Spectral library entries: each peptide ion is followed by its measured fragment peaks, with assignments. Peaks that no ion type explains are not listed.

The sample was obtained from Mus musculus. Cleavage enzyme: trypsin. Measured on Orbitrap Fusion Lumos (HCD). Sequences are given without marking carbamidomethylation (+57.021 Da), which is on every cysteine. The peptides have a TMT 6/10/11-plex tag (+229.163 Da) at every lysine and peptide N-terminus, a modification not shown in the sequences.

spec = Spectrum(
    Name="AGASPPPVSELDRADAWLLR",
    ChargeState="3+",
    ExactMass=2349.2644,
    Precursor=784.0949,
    peak_mz=[159.092,175.119,230.170,273.213,301.208,358.230,401.271,429.266,488.304,498.288,500.789,516.298,658.404,778.426,844.472,846.942,869.468,869.969,882.459,909.487,917.993,918.496,961.506,962.008,975.499,983.541,1000.568,1025.541,1026.041,1097.578,1098.578,1427.728,1623.846,1720.903,1721.897],
    h=[19,55,79,17,18,18,12,34,17,30,28,100,67,10,33,34,11,14,23,13,27,36,17,25,17,13,10,13,25,45,58,9,14,11,13],
    label=["imm W","y1","intact tag","a1","b1","b2","a3","b3","a4","b4-H2O","y8^2+","b4","y5","parent-NH3^3+","y7","b15^2+","y15^2+","y15^2+ isotope","b16^2+","y16-NH3^2+","y16^2+","y16^2+ isotope","y17^2+","y17^2+ isotope","b17^2+","y8-NH3","y8","y19^2+","y19^2+ isotope","y9-H2O","y9-NH3","y12-NH3","y14-NH3","y15-NH3","y15-NH3 isotope"]
)
Estimated probability: 99%

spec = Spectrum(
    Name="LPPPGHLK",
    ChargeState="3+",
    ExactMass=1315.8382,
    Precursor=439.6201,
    peak_mz=[167.118,195.113,223.155,230.170,251.150,252.134,313.713,315.259,343.254,349.187,359.250,376.276,390.750,487.802,489.360,626.418,683.440,691.433,780.492,877.544],
    h=[2,3,4,38,4,9,6,13,100,23,2,52,3,2,46,6,11,12,10,2],
    label=["PP-CO internal","PP internal","HL-CO internal","intact tag","HL internal","PPG internal","y3^2+","a1","b1","PPPG internal","y1-NH3","y1","y5^2+","y7^2+","y2","y3","y4","b5","y5","y6"]
)
Estimated probability: 99%

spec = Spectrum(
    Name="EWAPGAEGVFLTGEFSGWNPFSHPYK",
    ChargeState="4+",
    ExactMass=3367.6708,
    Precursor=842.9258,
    peak_mz=[120.081,159.076,159.091,215.139,225.098,226.118,230.170,233.164,261.159,288.119,355.161,359.213,376.276,412.183,469.219,517.297,539.339,545.292,552.806,588.334,609.827,616.329,636.392,702.867,731.378,755.439,770.403,773.451,774.893,848.427,860.482,941.459,970.482,991.984,1007.550,1027.504,1098.577,1104.603,1126.572,1218.646,1273.642,1386.724],
    h=[24,3,5,3,3,4,12,6,3,4,7,8,19,12,3,3,11,16,14,5,6,76,100,3,6,6,18,11,9,5,13,5,15,4,4,72,9,34,33,6,12,3],
    label=["imm F","TG internal","imm W","LT internal","SH internal","APG internal","intact tag","FL-CO internal","FL internal","TGE internal","PGAE internal","b1","y1","PGAEG internal","PFSH internal","a2","y2","b2","y7^2+","a3","y8^2+","b3","y3","y9^2+","y10^2+","y4-H2O","b5","y4","y11^2+","y12^2+","y5","y14^2+","b7","y15^2+","y6","b8","a9","y7","b9","y8","b10","b11"]
)
Estimated probability: 99%